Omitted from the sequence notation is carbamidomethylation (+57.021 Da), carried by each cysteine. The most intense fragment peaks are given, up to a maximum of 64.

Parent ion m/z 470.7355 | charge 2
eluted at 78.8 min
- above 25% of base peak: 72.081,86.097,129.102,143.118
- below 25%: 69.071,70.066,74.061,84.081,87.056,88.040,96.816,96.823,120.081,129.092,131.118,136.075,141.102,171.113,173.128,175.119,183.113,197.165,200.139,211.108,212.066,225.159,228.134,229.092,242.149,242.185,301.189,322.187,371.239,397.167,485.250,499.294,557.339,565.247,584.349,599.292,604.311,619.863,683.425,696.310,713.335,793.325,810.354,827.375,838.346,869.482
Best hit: INNNYFR (very high)
Elemental formula: C42H61N13O12; Mass error: +0.2 ppm; Share of listed intensity explained: 47%; Backbone bonds with an ion: 6 of 6; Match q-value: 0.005; Neutral mass: 939.456 Da; Residues the ladder does not order: none
Marked peaks: 86.097 is imm L/I; 87.056 is imm N; 120.081 is imm F; 136.075 is imm Y; 175.119 is y1; 200.139 is a2; 211.108 is b2-NH3; 228.134 is b2; 229.092 is int(NN); 322.187 is y2; 485.250 is y3; 599.292 is y4; 696.310 is y5-NH3; 713.335 is y5; 810.354 is y6-NH3; 827.375 is y6

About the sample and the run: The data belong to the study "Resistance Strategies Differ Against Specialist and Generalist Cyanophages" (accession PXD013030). Sample details: organism: Synechococcus; treatment: cyanophage infection. Digestion enzyme: trypsin. Tandem mass spectra were obtained on Q Exactive by means of HCD fragmentation.